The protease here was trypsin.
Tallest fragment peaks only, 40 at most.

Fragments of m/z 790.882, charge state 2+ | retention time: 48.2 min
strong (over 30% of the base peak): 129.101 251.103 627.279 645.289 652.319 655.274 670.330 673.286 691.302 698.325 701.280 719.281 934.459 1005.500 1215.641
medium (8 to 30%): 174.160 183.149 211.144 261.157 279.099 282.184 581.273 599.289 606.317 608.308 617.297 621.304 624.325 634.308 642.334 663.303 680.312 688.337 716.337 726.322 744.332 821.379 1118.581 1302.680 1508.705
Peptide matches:
* DYSPLALEASSWNK: confident
Mods: none | Theoretical neutral mass: 1579.7518 Da | Intensity explained: 28% | Backbone bonds with an ion: 8 of 13 | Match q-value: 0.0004 | Precursor neutral mass: 1579.749 Da
Peak assignments:
1005.500  y9
129.101  y1-H2O
251.103  a2
1215.641  y11
934.459  y8
821.379  y7
279.099  b2
282.184  internal PLA
1118.581  y10
621.304  y5
261.157  y2
1302.680  y12